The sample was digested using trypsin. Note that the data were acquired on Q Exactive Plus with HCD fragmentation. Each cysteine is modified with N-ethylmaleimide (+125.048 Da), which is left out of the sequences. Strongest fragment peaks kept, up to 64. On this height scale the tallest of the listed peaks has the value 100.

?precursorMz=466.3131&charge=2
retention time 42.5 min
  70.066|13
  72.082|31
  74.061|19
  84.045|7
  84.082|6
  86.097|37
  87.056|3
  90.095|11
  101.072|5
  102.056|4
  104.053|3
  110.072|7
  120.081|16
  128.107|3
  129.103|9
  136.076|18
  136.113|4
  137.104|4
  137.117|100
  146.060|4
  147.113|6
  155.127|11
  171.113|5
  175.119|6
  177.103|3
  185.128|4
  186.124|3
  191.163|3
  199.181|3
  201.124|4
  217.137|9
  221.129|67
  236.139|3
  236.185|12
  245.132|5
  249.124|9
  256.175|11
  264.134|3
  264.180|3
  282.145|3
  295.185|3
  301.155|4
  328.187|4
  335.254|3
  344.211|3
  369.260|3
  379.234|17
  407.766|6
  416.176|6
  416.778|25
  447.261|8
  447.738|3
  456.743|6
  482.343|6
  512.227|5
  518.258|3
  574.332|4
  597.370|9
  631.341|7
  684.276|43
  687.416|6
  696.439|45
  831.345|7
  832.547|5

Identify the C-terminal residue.
Lysine (K)

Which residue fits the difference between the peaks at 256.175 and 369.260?
The gap comes to 113.085. The residue that fits is leucine or isoleucine (L/I), residue mass 113.084.

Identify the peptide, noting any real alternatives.
VK(+8.01)VDIITK(+8.01)
Confidence: high
Other contenders: n/a

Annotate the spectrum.
155.127: y1+
256.175: y2+
369.260: y3+
482.343: y4+
597.370: y5+
696.439: y6+
832.547: y7+
416.778: y7++
236.185: b2+
335.254: b3+
137.117: y1-H2O+
328.187: internal VDI
72.082: imm V
74.061: imm T
86.097: imm L/I

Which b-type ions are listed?
b2 and b3.